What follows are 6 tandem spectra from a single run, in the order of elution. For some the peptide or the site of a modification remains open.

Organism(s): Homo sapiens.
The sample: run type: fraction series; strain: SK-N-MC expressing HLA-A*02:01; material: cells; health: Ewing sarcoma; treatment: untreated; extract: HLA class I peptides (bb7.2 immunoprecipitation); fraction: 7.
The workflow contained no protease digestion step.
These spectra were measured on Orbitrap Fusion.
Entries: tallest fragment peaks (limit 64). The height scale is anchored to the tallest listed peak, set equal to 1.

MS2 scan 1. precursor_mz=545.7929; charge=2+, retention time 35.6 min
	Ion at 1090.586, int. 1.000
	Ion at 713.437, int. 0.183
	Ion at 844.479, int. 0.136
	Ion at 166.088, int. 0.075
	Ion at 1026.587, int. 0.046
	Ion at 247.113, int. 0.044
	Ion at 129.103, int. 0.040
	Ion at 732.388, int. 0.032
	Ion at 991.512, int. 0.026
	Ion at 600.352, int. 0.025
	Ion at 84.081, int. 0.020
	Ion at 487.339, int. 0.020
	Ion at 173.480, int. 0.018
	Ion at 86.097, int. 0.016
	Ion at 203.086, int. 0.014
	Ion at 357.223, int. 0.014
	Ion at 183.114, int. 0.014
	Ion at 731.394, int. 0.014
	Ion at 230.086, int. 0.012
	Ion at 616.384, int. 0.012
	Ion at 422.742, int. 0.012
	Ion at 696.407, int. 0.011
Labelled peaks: 487.339 is y4, 616.384 is y5, 713.437 is y6, 357.223 is y6 2+, 844.479 is y7, 422.742 is y7 2+, 991.512 is y8, 247.113 is b2, 696.407 is y6-NH3, 183.114 is b2-CH4SO, 1090.586 is parent, 84.081 is Imm-K-NH3, 86.097 is Imm-L/I
Putative peptide: VM(+15.99)MPEAKRL
ID confidence: 0.99
Runners-up: none
Monoisotopic mass: 1089.5675 Da
Precursor error: +3.5 ppm
Share of listed intensity explained: 85%
Protein: Nucleolar protein 11 (NOL11, Q9H8H0)
Protein's organism: Homo sapiens
Observed mass: 1089.571 Da

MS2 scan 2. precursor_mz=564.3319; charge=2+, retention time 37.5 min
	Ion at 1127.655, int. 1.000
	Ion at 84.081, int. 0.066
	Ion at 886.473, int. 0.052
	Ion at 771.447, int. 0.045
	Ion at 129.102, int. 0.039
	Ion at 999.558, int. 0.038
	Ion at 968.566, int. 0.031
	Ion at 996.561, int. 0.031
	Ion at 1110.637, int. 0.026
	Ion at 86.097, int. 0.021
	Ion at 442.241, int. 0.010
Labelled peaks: 771.447 is y6, 886.473 is y7, 999.558 is y8, 442.241 is b7 2+, 996.561 is b8, 968.566 is a8, 1127.655 is parent, 84.081 is Imm-K-NH3, 86.097 is Imm-L/I
Putative peptide: KLDQRNQLL
ID confidence: 0.90
Runners-up: none
Monoisotopic mass: 1126.6459 Da
Precursor error: +3.0 ppm
Share of listed intensity explained: 95%
Protein: COP9 signalosome complex subunit 7b (COPS7B, Q9H9Q2)
Protein's organism: Homo sapiens
Observed mass: 1126.649 Da

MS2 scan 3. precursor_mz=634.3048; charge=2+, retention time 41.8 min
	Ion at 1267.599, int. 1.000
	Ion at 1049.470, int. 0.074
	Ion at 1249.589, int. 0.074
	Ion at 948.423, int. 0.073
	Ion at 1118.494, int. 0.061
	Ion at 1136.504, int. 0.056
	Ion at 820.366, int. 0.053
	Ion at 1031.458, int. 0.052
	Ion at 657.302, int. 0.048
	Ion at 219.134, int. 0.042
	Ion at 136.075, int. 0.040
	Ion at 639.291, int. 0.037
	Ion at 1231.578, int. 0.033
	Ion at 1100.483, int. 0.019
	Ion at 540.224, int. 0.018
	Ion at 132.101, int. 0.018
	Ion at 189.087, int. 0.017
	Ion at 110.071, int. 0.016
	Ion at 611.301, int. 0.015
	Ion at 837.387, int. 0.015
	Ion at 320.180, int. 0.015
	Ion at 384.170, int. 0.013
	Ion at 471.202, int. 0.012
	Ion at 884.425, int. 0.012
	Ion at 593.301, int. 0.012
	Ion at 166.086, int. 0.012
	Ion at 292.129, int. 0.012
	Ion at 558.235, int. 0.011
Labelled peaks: 132.101 is y1, 219.134 is y2, 320.180 is y3, 611.301 is y5, 384.170 is b3, 471.202 is b4, 558.235 is b5, 657.302 is b6, 820.366 is b7, 948.423 is b8, 1049.470 is b9, 1136.504 is b10, 540.224 is b5-H2O, 593.301 is b6-CH4SO, 639.291 is b6-H2O, 884.425 is b8-CH4SO, 1031.458 is b9-H2O, 1118.494 is b10-H2O, 1267.599 is parent, 110.071 is Imm-H, 136.075 is Imm-Y
Putative peptide: VM(+15.99)HSSVYQTSL
ID confidence: 0.99
Runners-up: none
Monoisotopic mass: 1266.5914 Da
Precursor error: +2.8 ppm
Share of listed intensity explained: 90%
Protein: Roquin-2 (RC3H2, Q9HBD1)
Protein's organism: Homo sapiens
Observed mass: 1266.595 Da

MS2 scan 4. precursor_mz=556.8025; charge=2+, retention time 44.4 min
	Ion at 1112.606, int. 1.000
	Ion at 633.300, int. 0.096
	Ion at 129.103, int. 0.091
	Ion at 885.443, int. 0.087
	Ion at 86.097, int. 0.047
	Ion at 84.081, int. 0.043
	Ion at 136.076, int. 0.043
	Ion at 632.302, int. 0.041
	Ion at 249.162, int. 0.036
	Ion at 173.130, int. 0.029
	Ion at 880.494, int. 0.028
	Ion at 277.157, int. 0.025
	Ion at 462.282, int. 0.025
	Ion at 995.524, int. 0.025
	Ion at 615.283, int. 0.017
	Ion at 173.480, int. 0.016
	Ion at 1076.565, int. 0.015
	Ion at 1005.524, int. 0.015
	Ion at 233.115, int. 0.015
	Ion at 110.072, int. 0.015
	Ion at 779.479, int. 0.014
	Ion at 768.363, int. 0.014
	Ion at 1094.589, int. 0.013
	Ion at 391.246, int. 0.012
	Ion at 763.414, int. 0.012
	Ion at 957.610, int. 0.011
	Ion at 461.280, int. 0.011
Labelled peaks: 233.115 is y2, 880.494 is b8, 995.524 is b9, 763.414 is b7-H2O, 173.130 is a2, 84.081 is Imm-K-NH3, 86.097 is Imm-L/I, 110.072 is Imm-H
Putative peptide: SLDHSKLVDV
ID confidence: 0.60
Runners-up: something unlisted, 0.40
Observed mass: 1111.590 Da

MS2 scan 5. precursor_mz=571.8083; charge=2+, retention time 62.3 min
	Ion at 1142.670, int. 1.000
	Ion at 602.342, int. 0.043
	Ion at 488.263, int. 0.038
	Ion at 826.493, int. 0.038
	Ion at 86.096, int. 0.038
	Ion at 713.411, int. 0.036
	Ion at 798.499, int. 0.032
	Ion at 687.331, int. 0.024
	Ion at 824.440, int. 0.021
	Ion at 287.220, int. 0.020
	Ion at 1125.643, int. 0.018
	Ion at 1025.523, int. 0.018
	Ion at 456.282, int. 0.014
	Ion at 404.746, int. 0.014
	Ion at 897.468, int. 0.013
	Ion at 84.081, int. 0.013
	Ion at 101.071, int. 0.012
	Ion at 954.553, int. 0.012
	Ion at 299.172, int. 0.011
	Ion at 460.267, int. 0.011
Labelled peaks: 456.282 is y4, 687.331 is b6, 897.468 is b8, 1025.523 is b9, 86.096 is Imm-L/I, 101.071 is Imm-Q
Putative peptide: TLQSEQPLQV
ID confidence: 0.90
Runners-up: none
Monoisotopic mass: 1141.5979 Da
Precursor error: +3.6 ppm
Share of listed intensity explained: 8%
Protein: 26S proteasome regulatory subunit 7 (PSMC2, P35998)
Protein's organism: Homo sapiens
Observed mass: 1141.602 Da

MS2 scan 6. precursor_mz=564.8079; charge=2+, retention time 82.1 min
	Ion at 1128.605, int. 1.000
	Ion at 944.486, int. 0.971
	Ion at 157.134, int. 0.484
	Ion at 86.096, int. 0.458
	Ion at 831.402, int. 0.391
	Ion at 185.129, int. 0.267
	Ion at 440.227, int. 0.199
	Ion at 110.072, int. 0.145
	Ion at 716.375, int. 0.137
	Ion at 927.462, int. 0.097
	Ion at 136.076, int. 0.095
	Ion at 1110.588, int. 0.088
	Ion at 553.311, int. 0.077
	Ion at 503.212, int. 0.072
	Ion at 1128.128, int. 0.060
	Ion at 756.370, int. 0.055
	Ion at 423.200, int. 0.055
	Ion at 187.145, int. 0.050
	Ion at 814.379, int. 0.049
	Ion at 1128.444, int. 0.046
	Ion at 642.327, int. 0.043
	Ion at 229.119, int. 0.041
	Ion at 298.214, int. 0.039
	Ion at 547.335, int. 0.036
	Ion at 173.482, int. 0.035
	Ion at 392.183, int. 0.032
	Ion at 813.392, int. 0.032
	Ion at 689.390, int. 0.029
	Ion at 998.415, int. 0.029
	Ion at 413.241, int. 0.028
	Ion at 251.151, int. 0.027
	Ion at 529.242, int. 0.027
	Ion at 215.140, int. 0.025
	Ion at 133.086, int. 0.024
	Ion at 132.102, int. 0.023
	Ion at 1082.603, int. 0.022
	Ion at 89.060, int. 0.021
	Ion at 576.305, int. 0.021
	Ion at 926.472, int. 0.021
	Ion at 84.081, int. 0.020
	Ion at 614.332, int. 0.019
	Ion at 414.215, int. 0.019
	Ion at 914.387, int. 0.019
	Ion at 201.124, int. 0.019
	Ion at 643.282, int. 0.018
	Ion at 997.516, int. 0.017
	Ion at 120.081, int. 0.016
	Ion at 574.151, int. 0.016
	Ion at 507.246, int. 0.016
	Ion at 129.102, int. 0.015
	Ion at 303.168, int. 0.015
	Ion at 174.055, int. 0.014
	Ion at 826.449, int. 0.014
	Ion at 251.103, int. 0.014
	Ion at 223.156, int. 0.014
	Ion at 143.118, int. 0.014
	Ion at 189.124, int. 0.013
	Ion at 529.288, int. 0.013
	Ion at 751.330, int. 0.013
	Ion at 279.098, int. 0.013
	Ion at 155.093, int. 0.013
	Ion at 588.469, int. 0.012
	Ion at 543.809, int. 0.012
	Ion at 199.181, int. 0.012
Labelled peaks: 132.102 is y1, 189.124 is y2, 303.168 is y3, 440.227 is y4, 553.311 is y5, 716.375 is y6, 831.402 is y7, 944.486 is y8, 529.288 is y9 2+, 185.129 is b2, 298.214 is b3, 413.241 is b4, 576.305 is b5, 689.390 is b6, 826.449 is b7, 997.516 is b9, 423.200 is y4-NH3, 813.392 is y7-H2O, 814.379 is y7-NH3, 926.472 is y8-H2O, 927.462 is y8-NH3, 157.134 is a2, 1128.605 is parent, 201.124 is internal LD-CO, 223.156 is internal IH-CO, 229.119 is internal LD, 251.103 is internal DY-CO, 251.151 is internal IH, 279.098 is internal DY, 392.183 is internal LDY, 414.215 is internal YIH, 529.242 is internal DYIH, 86.096 is Imm-L/I, 110.072 is Imm-H, 136.076 is Imm-Y
Putative peptide: AILDYIHNGL
ID confidence: 0.99
Runners-up: none
Monoisotopic mass: 1127.5975 Da
Precursor error: +3.3 ppm
Share of listed intensity explained: 85%
Protein: Ubiquitin carboxyl-terminal hydrolase 38 (USP38, Q8NB14)
Protein's organism: Homo sapiens
Observed mass: 1127.601 Da